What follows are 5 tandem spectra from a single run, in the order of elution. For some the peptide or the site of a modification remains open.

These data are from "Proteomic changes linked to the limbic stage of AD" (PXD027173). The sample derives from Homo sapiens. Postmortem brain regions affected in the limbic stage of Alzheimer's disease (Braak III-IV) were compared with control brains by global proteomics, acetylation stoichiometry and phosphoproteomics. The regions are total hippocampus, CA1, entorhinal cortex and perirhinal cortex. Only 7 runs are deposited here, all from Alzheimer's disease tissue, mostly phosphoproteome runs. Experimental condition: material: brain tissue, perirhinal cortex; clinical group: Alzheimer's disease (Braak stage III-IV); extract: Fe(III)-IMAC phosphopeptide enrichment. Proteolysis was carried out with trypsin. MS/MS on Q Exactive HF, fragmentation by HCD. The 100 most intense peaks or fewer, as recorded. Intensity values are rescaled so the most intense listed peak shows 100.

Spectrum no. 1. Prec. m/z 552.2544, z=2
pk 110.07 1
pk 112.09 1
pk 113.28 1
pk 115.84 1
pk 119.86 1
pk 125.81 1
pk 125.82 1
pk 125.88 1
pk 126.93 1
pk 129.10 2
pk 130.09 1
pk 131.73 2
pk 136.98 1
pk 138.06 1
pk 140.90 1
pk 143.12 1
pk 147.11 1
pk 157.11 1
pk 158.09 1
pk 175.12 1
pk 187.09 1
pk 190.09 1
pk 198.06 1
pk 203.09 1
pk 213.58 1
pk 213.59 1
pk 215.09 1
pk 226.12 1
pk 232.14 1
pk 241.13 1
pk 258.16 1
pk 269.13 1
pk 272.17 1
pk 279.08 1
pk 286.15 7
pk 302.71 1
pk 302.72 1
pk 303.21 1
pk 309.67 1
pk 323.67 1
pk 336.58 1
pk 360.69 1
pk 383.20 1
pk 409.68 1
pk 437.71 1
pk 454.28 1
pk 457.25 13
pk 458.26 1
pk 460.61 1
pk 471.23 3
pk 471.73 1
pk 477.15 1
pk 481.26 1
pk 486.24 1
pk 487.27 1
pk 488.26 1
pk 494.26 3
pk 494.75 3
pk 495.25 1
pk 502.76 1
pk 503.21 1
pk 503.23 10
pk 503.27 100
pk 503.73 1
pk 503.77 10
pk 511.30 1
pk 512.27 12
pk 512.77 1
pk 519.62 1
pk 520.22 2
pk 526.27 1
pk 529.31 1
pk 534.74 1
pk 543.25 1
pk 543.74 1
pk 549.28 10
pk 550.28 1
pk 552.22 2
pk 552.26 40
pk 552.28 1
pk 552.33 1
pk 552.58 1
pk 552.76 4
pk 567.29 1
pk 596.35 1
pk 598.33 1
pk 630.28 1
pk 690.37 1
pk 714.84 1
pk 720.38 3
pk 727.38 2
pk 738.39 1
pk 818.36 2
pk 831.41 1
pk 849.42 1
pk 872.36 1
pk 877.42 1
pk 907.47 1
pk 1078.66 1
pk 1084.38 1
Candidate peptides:
1. REPPS(ph)PQGR (prob. 90%)
Molecular formula: C42H71N16O17P
Neutral mass: 1102.494 Da
Fragment assignments:
m/z 112.09: imm(R-NH3)
m/z 157.11: y1-H2O
m/z 158.09: y1-NH3
m/z 175.12: y1
m/z 226.12: internal PQ
m/z 232.14: y2
m/z 258.16: a2
m/z 269.13: b2-NH3
m/z 286.15: b2
m/z 323.67: b6-H3PO4^2
m/z 360.69: y7-H3PO4^2
m/z 383.20: b3
m/z 409.68: y7^2
m/z 457.25: y4
m/z 458.26: y4 13C
m/z 503.27: precursor-H3PO4^2
m/z 503.77: precursor-H3PO4^2 13C
m/z 526.27: y5-H3PO4
m/z 543.25: precursor-H2O^2
m/z 543.74: precursor-NH3^2
m/z 549.28: b5-H3PO4
m/z 550.28: b5-H3PO4 13C
m/z 552.26: precursor^2
m/z 720.38: y7-H3PO4
m/z 818.36: y7
m/z 831.41: b8-H3PO4
m/z 849.42: y8-H3PO4
m/z 872.36: b7

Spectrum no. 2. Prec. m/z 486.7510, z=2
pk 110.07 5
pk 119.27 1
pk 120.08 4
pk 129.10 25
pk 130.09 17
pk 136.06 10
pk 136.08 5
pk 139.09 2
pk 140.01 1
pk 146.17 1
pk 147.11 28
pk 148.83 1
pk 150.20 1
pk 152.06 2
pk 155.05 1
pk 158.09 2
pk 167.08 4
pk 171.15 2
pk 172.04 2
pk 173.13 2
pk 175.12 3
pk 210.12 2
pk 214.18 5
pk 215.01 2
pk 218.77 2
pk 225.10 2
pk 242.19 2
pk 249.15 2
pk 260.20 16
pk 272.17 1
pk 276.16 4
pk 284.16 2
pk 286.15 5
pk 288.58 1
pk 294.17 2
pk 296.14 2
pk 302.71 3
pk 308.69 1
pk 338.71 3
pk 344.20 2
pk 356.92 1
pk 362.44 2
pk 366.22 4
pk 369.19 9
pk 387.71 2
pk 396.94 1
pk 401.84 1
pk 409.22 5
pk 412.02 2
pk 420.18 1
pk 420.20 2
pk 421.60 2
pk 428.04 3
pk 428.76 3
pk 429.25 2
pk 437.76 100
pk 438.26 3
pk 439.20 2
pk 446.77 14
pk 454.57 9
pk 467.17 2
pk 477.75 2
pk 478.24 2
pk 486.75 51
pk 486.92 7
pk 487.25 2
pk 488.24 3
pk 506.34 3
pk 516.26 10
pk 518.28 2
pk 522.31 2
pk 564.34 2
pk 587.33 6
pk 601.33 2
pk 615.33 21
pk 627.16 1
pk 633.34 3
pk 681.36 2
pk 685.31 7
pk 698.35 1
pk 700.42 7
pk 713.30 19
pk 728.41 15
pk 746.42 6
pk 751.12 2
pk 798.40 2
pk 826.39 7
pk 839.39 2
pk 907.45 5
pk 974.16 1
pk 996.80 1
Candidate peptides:
1. RET(ph)FVLK (prob. 99%)
Molecular formula: C41H70N11O14P
Neutral mass: 971.487 Da
Fragment assignments:
m/z 120.08: imm(F)
m/z 129.10: y1-H2O
m/z 130.09: y1-NH3
m/z 147.11: y1
m/z 242.19: y2-H2O
m/z 260.20: y2
m/z 286.15: b2
m/z 369.19: b3-H3PO4
m/z 437.76: precursor-H3PO4^2
m/z 438.26: precursor-H3PO4^2 13C
m/z 467.17: b3
m/z 477.75: precursor-H2O^2
m/z 478.24: precursor-NH3^2
m/z 486.75: precursor^2
m/z 487.25: precursor^2 13C
m/z 506.34: y4
m/z 516.26: b4-H3PO4
m/z 615.33: b5-H3PO4
m/z 685.31: a5
m/z 713.30: b5
m/z 728.41: b6-H3PO4
m/z 798.40: a6
m/z 826.39: b6

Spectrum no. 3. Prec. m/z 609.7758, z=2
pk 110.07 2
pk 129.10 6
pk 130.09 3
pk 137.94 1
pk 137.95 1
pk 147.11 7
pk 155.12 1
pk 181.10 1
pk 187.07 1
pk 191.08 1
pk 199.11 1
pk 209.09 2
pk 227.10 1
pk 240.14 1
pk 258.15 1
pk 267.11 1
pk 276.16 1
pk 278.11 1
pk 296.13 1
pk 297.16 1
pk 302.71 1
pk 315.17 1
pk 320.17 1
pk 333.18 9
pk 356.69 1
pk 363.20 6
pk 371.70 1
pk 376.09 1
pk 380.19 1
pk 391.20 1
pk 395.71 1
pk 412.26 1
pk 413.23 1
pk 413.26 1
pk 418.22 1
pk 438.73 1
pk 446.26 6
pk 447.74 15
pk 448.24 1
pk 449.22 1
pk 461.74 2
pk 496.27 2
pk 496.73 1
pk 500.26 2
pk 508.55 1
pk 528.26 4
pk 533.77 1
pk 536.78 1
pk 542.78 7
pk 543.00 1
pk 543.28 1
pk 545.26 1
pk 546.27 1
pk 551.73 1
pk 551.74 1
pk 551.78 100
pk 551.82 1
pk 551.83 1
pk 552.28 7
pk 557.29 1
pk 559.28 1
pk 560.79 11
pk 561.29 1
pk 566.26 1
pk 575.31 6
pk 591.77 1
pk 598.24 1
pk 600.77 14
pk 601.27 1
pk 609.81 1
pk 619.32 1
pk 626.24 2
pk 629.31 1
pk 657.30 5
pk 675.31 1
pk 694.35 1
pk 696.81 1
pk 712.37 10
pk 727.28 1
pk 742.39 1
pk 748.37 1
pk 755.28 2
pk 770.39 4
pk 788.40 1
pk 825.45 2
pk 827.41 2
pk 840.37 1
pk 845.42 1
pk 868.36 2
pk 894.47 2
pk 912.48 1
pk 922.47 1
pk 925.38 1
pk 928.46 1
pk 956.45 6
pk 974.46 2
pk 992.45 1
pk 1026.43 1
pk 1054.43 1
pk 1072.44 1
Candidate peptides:
1. EPS(ph)LHEIGEK (prob. 99%)
Molecular formula: C49H80N13O21P
Neutral mass: 1217.537 Da
Fragment assignments:
m/z 110.07: imm(H)
m/z 129.10: y1-H2O
m/z 130.09: y1-NH3
m/z 147.11: y1
m/z 187.07: internal GE
m/z 199.11: a2
m/z 209.09: b2-H2O
m/z 227.10: b2
m/z 258.15: y2-H2O
m/z 267.11: internal HE
m/z 276.16: y2
m/z 296.13: b3-H3PO4
m/z 315.17: y3-H2O
m/z 333.18: y3
m/z 356.69: y6^2
m/z 376.09: b3-H2O
m/z 380.19: internal LHE
m/z 413.23: y7^2
m/z 446.26: y4
m/z 447.74: y8-H3PO4^2
m/z 448.24: y8-H3PO4^2 13C
m/z 496.27: y9-H3PO4^2
m/z 496.73: y8^2
m/z 545.26: y9^2
m/z 546.27: b5-H3PO4
m/z 557.29: y5-H2O
m/z 560.79: precursor-H3PO4^2
m/z 561.29: precursor-H3PO4^2 13C
m/z 575.31: y5
m/z 600.77: precursor-H2O^2
m/z 601.27: precursor-H2O^2 13C
m/z 626.24: b5-H2O
m/z 675.31: b6-H3PO4
m/z 694.35: y6-H2O
m/z 712.37: y6
m/z 755.28: b6-H2O
m/z 788.40: b7-H3PO4
m/z 825.45: y7
m/z 845.42: b8-H3PO4
m/z 868.36: b7-H2O
m/z 894.47: y8-H3PO4
m/z 925.38: b8-H2O
m/z 974.46: b9-H3PO4
m/z 992.45: y8
m/z 1054.43: b9-H2O
m/z 1072.44: b9

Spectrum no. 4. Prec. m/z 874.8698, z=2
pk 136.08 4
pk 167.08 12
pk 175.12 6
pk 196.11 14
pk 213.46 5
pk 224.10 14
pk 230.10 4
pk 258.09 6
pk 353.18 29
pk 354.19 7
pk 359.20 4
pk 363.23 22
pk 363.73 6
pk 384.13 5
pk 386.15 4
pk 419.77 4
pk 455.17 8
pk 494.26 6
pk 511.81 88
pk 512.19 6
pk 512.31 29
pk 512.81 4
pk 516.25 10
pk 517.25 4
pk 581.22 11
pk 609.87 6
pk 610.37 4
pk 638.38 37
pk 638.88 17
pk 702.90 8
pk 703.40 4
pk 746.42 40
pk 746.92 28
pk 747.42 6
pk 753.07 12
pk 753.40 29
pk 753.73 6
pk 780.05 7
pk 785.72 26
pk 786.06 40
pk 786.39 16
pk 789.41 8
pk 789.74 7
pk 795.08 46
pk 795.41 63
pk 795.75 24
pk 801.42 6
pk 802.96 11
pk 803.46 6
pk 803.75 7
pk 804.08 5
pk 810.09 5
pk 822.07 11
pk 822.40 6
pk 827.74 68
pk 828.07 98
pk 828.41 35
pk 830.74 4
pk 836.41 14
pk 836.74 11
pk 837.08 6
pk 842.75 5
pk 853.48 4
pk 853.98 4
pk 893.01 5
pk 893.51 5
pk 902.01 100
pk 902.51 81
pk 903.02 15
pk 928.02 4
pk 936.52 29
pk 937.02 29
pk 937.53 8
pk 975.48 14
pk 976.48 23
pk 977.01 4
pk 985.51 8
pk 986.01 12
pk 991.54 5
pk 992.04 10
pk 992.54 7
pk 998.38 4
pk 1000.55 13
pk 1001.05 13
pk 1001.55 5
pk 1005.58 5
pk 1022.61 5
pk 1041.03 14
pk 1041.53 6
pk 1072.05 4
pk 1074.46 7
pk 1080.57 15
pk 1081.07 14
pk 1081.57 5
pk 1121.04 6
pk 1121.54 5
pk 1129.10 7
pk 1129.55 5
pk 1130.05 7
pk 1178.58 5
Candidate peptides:
1. (pyro)-QLQYC(cam)PS(ph)VESPYSK (prob. 50%)
2. (pyro)-QLQYC(cam)PSVES(ph)PYSK (prob. 35%)
Too few site-determining ions to place the modification firmly.
Neutral mass: 1747.725 Da
Fragment assignments, taking the likeliest candidate:
m/z 136.08: imm(Y)
m/z 353.18: b3
m/z 354.19: b3 13C
m/z 494.26: y4
m/z 516.25: b4
m/z 517.25: b4 13C
m/z 975.48: y9-H3PO4

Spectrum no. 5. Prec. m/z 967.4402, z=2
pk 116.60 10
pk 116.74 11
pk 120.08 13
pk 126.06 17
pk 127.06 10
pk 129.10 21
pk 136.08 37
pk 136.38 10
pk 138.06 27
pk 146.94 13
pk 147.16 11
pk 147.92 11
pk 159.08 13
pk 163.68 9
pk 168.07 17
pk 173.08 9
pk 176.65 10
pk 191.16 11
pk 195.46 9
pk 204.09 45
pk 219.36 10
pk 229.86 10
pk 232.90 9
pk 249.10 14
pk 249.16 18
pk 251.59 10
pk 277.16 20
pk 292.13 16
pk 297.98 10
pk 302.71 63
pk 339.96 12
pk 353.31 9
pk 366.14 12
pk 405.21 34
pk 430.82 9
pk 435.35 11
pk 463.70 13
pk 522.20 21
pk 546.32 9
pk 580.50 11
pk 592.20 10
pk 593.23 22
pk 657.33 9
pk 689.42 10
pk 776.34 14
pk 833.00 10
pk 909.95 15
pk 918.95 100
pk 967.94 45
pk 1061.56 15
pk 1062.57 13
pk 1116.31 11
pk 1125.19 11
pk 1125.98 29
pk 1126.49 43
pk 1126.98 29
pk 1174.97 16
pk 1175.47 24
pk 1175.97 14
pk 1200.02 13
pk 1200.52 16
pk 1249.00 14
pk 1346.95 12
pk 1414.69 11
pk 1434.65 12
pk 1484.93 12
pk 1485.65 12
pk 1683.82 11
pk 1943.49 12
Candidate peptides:
1. (pyro)-QHASDALS(ph)PVLAEETFR (prob. 90%)
Molecular formula: C81H125N22O31P
Neutral mass: 1932.866 Da
Fragment assignments:
m/z 120.08: imm(F)
m/z 249.10: b2
m/z 522.20: b5
m/z 593.23: b6
m/z 1061.56: y9
m/z 1062.57: y9 13C